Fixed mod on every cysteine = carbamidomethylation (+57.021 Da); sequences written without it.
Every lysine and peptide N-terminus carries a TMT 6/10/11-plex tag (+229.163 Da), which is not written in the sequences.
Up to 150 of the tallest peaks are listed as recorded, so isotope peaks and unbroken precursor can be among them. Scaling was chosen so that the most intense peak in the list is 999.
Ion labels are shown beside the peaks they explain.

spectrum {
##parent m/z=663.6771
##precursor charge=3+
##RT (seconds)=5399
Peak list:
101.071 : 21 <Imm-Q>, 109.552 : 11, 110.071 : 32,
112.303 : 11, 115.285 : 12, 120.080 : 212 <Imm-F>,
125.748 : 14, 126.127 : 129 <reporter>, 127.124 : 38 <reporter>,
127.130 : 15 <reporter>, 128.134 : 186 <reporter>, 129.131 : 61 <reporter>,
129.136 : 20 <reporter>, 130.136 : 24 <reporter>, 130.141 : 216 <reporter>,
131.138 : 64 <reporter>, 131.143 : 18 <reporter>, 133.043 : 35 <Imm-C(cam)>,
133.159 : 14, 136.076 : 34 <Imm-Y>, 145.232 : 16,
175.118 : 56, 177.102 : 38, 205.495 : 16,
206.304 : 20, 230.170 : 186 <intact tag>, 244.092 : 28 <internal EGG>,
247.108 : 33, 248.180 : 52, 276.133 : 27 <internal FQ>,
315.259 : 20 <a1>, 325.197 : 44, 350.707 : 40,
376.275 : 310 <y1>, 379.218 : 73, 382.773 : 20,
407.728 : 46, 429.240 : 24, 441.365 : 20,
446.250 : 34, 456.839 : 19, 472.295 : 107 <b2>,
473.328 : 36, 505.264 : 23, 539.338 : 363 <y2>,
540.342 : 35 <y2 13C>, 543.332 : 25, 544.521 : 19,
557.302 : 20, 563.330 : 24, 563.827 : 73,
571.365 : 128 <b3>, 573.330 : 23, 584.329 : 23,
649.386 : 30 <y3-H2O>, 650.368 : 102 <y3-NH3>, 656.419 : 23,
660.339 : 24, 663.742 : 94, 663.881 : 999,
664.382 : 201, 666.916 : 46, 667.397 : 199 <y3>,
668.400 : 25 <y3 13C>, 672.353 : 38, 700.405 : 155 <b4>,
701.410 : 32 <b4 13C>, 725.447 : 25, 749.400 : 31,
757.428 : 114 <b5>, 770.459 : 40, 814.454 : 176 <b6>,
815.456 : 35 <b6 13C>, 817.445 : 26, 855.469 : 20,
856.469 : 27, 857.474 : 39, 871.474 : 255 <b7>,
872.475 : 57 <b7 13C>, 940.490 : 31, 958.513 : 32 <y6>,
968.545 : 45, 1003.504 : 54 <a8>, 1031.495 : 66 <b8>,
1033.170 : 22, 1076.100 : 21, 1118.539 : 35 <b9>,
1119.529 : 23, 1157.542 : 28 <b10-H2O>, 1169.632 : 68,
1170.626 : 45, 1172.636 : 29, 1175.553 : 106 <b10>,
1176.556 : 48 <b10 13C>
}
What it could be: {"LEVEGGGCSGFQYK": "99%"}
PTMs: only the fixed ones
Monoisotopic mass: 1988.0079 Da
Precursor error: +0.8 ppm
Intensity explained: 58%
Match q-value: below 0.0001
Taxon: Felis catus

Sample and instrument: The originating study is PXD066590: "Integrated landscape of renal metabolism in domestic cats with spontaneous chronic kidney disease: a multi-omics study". Taxonomy: Felis catus. Sample conditions: material: kidney medulla. The sample was digested using trypsin. The spectra were recorded on Orbitrap Fusion Lumos.